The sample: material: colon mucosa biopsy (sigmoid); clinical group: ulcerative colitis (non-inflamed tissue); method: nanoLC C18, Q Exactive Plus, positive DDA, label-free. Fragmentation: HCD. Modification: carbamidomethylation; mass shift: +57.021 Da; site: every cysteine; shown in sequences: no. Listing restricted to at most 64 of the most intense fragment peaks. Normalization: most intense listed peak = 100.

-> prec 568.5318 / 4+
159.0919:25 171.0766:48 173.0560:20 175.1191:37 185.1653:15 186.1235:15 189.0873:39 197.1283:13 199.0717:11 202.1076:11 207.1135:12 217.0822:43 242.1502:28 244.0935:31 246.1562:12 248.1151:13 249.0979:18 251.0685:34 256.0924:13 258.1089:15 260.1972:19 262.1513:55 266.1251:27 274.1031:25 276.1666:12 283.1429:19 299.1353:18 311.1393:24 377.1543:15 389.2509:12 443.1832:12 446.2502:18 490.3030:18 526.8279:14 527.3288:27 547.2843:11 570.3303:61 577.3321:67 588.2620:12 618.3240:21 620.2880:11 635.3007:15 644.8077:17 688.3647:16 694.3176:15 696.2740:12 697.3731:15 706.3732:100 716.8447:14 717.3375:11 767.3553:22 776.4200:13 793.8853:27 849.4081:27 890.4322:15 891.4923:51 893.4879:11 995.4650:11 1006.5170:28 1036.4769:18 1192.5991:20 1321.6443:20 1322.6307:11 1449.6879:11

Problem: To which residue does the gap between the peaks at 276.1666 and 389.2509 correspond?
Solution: Gap 113.0843: leucine or isoleucine (L/I), residue mass 113.0841.

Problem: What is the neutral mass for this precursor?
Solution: Take the m/z, subtract 1.00728, multiply what remains by 4, and you get 2270.098 Da.

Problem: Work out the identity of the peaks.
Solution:
y1	175.1191
y2	276.1666
y3	389.2509
y4	490.3030
y5	577.3321
y6	706.3732
y8	891.4923
y8(2+)	446.2502
y9	1006.5170
y10	1192.5991
y11	1321.6443
y12	1449.6879
y13(2+)	793.8853
b2	217.0822
b3	274.1031
y3-18(2+)	186.1235
y6-18	688.3647
y12-17(2+)	716.8447
y14-17(2+)	849.4081
b2-18	199.0717
b3-18	256.0924
a2	189.0873
internal DG	173.0560
internal GAL	242.1502
internal DGA	244.0935
internal QE	258.1089
internal QH	266.1251
immonium W	159.0919

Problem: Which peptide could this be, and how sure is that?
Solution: TDGALVQHQEWDGKESTITR (very high)

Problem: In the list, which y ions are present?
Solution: y1, y2, y3, y4, y5, y6, y8, y9, y10, y11, y12 and y13.

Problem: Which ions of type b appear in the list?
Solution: b2 and b3.

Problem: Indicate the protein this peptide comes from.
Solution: Fatty acid-binding protein 5 (FABP5, Q01469), residues 90 to 109; it is shared, with other genes numbering 1.